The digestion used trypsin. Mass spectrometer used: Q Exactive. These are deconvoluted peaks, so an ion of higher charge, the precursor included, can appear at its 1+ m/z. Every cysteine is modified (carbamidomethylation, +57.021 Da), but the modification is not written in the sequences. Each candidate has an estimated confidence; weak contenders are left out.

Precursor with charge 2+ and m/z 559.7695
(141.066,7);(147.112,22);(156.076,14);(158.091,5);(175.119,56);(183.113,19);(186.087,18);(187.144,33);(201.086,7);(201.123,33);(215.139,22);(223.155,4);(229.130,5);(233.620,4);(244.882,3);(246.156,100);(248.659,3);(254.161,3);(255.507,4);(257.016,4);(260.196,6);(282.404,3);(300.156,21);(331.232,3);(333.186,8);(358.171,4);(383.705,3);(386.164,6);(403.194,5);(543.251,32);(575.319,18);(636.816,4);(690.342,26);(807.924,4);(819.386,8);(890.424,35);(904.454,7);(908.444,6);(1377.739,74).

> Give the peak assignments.
mz,ion
175.119,y1 +R
246.156,y2 +A
333.186,y3 +S
575.319,y5 +LE
690.342,y6 +D
819.386,y7 +E
890.424,y8 +A
300.156,b3 +EVA
158.091,y1-NH3
229.130,y2-NH3
201.123,a2
201.086,internal AE

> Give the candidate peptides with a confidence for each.
1) EVAEDLESAR, 0.99

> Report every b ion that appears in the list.
b3.

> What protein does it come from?
Nipped-B-like protein scc-2 (scc-2, Q95XZ5), residues 1190 to 1199.

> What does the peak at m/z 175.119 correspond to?
The ion y1 accounts for m/z 175.119: the last residue (R), charge 1+.